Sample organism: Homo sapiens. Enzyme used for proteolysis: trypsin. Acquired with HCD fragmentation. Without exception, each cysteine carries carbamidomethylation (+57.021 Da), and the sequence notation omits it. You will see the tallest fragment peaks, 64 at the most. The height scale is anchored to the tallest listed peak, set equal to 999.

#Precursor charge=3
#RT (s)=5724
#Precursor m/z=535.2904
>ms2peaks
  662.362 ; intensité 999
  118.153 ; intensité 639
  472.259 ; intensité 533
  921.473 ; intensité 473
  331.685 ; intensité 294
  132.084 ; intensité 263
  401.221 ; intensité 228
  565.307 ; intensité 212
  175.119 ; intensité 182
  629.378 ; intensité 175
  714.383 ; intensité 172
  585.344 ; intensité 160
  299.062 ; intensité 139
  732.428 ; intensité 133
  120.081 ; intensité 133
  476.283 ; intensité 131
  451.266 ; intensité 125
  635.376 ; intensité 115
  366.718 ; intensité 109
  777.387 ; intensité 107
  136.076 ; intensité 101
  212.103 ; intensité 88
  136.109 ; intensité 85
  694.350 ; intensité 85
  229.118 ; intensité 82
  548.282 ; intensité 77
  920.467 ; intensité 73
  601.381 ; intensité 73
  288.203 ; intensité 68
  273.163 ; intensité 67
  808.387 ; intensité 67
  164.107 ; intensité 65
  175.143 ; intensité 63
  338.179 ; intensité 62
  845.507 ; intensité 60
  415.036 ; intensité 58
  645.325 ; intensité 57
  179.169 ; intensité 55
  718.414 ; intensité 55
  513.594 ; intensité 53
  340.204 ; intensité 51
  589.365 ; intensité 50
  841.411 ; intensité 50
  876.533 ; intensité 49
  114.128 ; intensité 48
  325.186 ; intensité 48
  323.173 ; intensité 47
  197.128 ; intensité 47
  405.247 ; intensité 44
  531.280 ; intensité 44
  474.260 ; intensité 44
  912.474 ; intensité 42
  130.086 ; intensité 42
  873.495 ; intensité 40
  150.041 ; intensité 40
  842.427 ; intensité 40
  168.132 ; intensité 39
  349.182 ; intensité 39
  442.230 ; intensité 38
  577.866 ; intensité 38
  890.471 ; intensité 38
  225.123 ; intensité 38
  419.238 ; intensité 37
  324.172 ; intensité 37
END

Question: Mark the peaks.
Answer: [(175.119, "y1"), (338.179, "y2"), (451.266, "y3"), (565.307, "y4"), (662.362, "y5"), (331.685, "y5(2+)"), (777.387, "y6"), (890.471, "y7"), (585.344, "b5"), (714.383, "b6"), (548.282, "y4-17"), (645.325, "y5-17"), (323.173, "y5-17(2+)"), (349.182, "b6-17(2+)"), (325.186, "PNL internal"), (136.076, "imm. Y")]

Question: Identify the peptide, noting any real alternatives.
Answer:
- MIRALELDPNLYR [0.99]